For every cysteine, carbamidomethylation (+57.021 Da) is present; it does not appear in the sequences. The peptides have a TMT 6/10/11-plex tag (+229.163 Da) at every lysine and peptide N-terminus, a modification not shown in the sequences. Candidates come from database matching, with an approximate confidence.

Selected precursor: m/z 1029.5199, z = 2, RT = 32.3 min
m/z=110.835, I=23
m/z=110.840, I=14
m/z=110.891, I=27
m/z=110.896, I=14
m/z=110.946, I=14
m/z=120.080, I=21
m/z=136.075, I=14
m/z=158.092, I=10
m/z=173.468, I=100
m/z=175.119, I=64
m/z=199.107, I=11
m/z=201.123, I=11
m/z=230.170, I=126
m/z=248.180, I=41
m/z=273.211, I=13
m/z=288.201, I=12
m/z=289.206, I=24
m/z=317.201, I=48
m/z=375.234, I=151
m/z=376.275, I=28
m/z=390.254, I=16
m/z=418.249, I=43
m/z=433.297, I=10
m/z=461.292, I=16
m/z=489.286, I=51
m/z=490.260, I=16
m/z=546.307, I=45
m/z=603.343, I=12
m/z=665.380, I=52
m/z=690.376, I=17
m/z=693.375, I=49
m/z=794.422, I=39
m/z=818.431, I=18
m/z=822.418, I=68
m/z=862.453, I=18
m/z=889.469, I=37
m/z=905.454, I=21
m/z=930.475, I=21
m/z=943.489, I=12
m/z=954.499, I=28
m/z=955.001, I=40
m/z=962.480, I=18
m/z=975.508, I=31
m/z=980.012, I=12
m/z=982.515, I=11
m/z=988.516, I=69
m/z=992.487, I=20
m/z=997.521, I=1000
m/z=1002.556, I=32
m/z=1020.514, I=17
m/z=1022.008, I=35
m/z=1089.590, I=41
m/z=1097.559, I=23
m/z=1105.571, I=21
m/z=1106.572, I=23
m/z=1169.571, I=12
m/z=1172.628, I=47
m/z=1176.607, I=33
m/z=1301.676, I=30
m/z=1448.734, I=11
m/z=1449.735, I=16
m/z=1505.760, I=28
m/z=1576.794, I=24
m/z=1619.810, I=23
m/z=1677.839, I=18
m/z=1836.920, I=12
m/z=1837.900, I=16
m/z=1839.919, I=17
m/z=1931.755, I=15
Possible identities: {"STAGFEM[+15.9949]SLAQSLDSIR": "99%"}
Formula: C84[13C]4H145N22[15N]O31S
Calculated mass: 2057.0302 Da
Mass error: -2.4 ppm
Matched intensity: 76%
Bonds covered: 16 of 16
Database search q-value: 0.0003
Protein match: Aminopeptidase (CTHT_0067310, G0SGR7)
Stretches of unproven order: none
Fragment assignments: precursor-CH4SO++ at 997.521; y3 at 375.234; cleaved tag at 230.170; b6 at 822.418; y1 at 175.119; a5 at 665.380; b3 at 489.286; b5 at 693.375; b1 at 317.201; y11-CH4SO at 1172.628; b4 at 546.307; b2 at 418.249; y10 at 1089.590; a6 at 794.422; y8 at 889.469; b10-CH4SO at 1176.607; y9 at 1002.556; y14-CH4SO at 1505.760; a1 at 289.206; y15-CH4SO at 1576.794; b14-CH4SO at 1619.810; b9-CH4SO isotope at 1106.572; b9-CH4SO at 1105.571; immonium F at 120.080; b7-CH4SO at 905.454; b8-CH4SO at 992.487; y16-CH4SO at 1677.839; y7 at 818.431; y6 at 690.376; precursor-H2O++ at 1020.514; a2 at 390.254; a3 at 461.292; y4 at 490.260; y13-CH4SO isotope at 1449.735; b9 at 1169.571; y5 at 603.343; y2 at 288.201; y13-CH4SO at 1448.734; y1-NH3 at 158.092

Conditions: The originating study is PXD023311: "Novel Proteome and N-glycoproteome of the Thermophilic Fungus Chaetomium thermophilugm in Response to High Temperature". Organism of origin: Thermochaetoides thermophila. Recorded for this sample: strain: CGMCC 3.17990; material: mycelium; medium: CCM medium; time: 3 days growth; temperature: 30, 50 and 55 °C mixed in one TMT set; fraction: 6. The digesting enzyme was trypsin. Fragment spectra were generated by HCD and measured on Q Exactive Plus.